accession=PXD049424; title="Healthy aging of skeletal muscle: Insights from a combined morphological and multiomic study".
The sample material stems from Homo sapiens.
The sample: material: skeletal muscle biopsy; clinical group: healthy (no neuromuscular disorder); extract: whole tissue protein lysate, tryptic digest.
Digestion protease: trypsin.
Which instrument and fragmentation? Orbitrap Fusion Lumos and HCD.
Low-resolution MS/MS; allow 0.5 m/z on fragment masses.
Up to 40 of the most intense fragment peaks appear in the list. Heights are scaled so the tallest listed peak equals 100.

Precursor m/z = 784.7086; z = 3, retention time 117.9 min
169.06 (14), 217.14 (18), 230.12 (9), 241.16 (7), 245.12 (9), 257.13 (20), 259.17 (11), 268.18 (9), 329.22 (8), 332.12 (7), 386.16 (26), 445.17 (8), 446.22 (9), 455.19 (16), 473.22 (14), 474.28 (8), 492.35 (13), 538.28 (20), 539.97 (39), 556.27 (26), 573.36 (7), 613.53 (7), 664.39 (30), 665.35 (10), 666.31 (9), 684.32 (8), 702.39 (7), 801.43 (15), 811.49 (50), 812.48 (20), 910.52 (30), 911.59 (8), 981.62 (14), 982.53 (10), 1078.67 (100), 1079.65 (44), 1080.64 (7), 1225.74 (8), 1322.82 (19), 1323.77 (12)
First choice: [+27.9949]-VEESTQVGGDPFPAVFGDFLGR, 90%
Formula: C106H154N26O35; Species: Homo sapiens; Observed mass: 2351.104 Da
Peak assignments: 257.13 -> b2; 386.16 -> b3; 445.17 -> a4; 455.19 -> b4-H2O; 473.22 -> b4; 492.35 -> y4; 539.97 -> y10^2; 556.27 -> b5-H2O; 613.53 -> y11^2; 664.39 -> y6; 665.35 -> y6 M+1; 684.32 -> b6-H2O; 702.39 -> b6; 801.43 -> b7; 811.49 -> y7; 812.48 -> y7 M+1; 910.52 -> y8; 911.59 -> y8 M+1; 981.62 -> y9; 982.53 -> y9 M+1; 1078.67 -> y10; 1079.65 -> y10 M+1; 1225.74 -> y11; 1322.82 -> y12; 1323.77 -> y12 M+1